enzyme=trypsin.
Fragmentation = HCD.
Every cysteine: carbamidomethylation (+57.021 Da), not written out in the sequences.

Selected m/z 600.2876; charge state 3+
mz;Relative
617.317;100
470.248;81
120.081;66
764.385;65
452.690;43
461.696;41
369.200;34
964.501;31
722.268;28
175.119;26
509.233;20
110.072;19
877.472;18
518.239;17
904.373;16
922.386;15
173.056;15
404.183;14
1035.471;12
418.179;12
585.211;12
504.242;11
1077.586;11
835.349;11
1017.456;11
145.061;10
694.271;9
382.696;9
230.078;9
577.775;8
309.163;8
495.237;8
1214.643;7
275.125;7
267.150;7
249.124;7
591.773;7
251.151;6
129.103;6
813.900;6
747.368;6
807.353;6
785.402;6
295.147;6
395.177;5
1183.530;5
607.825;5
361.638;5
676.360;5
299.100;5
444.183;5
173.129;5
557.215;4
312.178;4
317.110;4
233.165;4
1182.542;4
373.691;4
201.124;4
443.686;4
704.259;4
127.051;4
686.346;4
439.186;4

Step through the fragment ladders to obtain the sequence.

The precursor ion at m/z 600.2876 carries charge 3+, so its neutral mass is 1797.841 Da.

y series from the C-terminal end, starting value H2O + H+ (19.018):
y1 175.119: +156.101 = R
y2 312.178: +137.059 = H
y3 369.200: +57.022 = G
y4 470.248: +101.048 = T
y5 617.317: +147.069 = F
y6 764.385: +147.068 = F
y7 877.472: +113.087 = L/I
y8 964.501: +87.029 = S
y9 1077.586: +113.085 = L/I
y10 1214.643: +137.057 = H
From the final y ion to the full peptide (MH+): 584.21 = a gap, left open

Reading the b ions from the N-terminus, with a proton (1.007) as the start:
b2 173.056: +172.049 = maybe D + G; order not shown
b3 230.078: +57.022 = G
b4 317.110: +87.032 = S
b6 585.211: +268.101 = maybe H + M; order not shown
b7 722.268: +137.057 = H
b8 835.349: +113.081 = L/I
b9 922.386: +87.037 = S
b10 1035.471: +113.085 = L/I
b11 1182.542: +147.071 = F

So far the sequence reads <gap 172.049>GS<gap 268.101>HLSLFFTGHR, with masses in place of the unread parts. Read L as L or I.

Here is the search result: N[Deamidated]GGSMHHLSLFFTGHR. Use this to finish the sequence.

N[Deamidated]G accounts for the 172.049 gap (calc. 172.048).
MH accounts for the 268.101 gap (calc. 268.099).
The whole peptide comes to 1797.837 Da, against 1797.841 measured.

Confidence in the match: 0.99
What each peak is:
mz,ion
110.072,imm. H
120.081,imm. F
145.061,a2
173.056,b2
173.129,int LS-CO
175.119,y1
201.124,int LS
230.078,b3
249.124,int FT
251.151,int HL
267.150,int FF-CO
275.125,int HH
295.147,int FF
299.100,b4-H2O
309.163,y5 2+
312.178,y2
317.110,b4
361.638,b7 2+
369.200,y3
373.691,y6-H2O 2+
382.696,y6 2+
418.179,b8 2+
452.690,b9-H2O 2+
461.696,b9 2+
470.248,y4
509.233,b10-H2O 2+
518.239,b10 2+
557.215,a6
585.211,b6
591.773,b11 2+
607.825,y10 2+
617.317,y5
676.360,y11 2+
694.271,a7
704.259,b7-H2O
722.268,b7
764.385,y6
807.353,a8
813.900,y14 2+
835.349,b8
877.472,y7
904.373,b9-H2O
922.386,b9
964.501,y8
1017.456,b10-H2O
1035.471,b10
1077.586,y9
1182.542,b11
1214.643,y10